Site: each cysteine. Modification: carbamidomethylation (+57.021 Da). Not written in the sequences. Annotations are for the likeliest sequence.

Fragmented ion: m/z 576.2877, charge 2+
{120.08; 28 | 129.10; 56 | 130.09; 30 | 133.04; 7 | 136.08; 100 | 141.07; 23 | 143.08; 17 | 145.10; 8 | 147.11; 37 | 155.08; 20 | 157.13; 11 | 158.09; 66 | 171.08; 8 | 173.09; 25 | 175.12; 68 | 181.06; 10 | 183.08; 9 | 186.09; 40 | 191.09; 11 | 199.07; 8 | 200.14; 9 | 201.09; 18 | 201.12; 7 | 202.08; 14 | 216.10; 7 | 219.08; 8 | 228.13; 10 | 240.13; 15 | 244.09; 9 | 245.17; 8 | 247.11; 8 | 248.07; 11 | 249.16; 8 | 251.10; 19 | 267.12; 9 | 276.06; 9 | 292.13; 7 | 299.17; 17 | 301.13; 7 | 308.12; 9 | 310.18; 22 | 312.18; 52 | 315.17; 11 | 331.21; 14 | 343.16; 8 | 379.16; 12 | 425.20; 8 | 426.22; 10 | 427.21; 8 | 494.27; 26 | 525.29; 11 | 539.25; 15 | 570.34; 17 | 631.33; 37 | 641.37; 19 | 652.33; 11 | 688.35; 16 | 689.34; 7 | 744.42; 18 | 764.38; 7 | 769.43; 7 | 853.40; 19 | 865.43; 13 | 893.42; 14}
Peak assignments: 147.11 [y1+], 310.18 [y2+], 425.20 [y3+], 539.25 [y4+], 652.33 [y5+], 853.40 [y7+], 427.21 [y7++], 186.09 [b2+], 299.17 [b3+], 129.10 [y1-H2O+], 130.09 [y1-NH3+], 158.09 [a2+], 315.17 [ISN internal], 343.16 [LND internal], 136.08 [immonium Y]
Putative peptide: NAISNLNDYK
Reliability: 0.99
Calculated monoisotopic mass: 1150.5619 Da; Error: -0.9 ppm; Matched intensity: 38%; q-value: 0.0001; Neutral mass: 1150.561 Da; Order not fixed by the main ion series: N1-A2, S4-N5

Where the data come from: The study covers Candida albicans and Proteus mirabilis HI4320. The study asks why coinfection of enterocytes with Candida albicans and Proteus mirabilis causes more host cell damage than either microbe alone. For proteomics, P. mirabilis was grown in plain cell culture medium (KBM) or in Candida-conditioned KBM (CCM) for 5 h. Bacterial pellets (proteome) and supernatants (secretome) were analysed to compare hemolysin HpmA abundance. Protein cleavage by trypsin. Spectrometer: Q Exactive HF.